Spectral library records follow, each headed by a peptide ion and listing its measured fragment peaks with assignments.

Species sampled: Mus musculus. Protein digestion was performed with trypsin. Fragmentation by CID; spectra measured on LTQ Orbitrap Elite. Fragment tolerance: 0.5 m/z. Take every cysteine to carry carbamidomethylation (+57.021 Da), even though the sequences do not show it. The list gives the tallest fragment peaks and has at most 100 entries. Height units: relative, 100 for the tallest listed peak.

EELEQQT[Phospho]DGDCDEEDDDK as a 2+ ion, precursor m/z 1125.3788
377.07|2 "y3"
483.17|3 "b4-H2O"
492.27|5
611.14|4 "b5-H2O"
621.12|9 "y5"
622.16|2 "y5+i"
732.29|2
739.25|4 "b6-H2O"
740.23|2
750.23|8 "y6"
751.25|3 "y6+i"
757.31|3 "b6"
817.90|5
822.27|4
826.13|3
826.93|2
840.28|5 "b7-H3PO4"
865.22|9 "y7"
866.26|6
873.36|2
875.46|8
881.89|5
882.91|2
891.12|4
920.09|2
921.22|4 "b7-NH3"
922.43|5
930.66|3
937.24|3
939.74|12 "y15^2"
940.72|2
947.57|7
955.33|4 "b8-H3PO4"
978.51|2
987.99|5
995.21|4
996.45|22 "y16^2"
997.30|3
1007.35|2
1008.23|3 "y8-NH3"
1012.43|2 "b9-H3PO4"
1025.25|15 "y8"
1026.32|6 "y8+i"
1027.44|8
1028.41|6
1035.25|3 "b8-H2O"
1050.48|2
1053.21|11 "b8"
1054.32|4 "b8+i"
1055.40|2
1058.61|19
1059.44|13
1067.57|60
1068.39|32
1076.56|100 "precursor-H3PO4^2"
1077.33|39
1078.19|2
1092.34|2 "b9-H2O"
1093.23|2
1098.64|2
1107.45|12
1108.34|9
1109.31|4
1111.34|2
1140.29|4 "y9"
1141.31|2 "y9+i"
1197.28|25 "y10"
1198.25|13 "y10+i"
1199.26|5
1207.23|2 "b10-H2O"
1225.35|5 "b10"
1226.33|3 "b10+i"
1294.26|2 "y11-H2O"
1312.28|12 "y11"
1313.32|6 "y11+i"
1314.37|3
1377.37|2
1378.42|2
1395.47|10 "y12-H3PO4"
1396.41|5 "y12-H3PO4+i"
1397.36|2
1493.30|13 "y12"
1494.44|4 "y12+i"
1495.35|3
1501.43|2
1506.29|4
1507.44|3
1513.38|2
1524.63|2
1603.50|2
1604.31|7 "y13-NH3"
1605.27|4 "y13-NH3+i"
1621.29|2 "y13"
1629.39|3 "b13"
1634.40|2
1732.42|6 "y14-NH3"
1733.45|6 "y14-NH3+i"
1758.50|5 "b14"
1988.52|3 "b16"
1989.54|2 "b16+i"
Estimated confidence: 0.99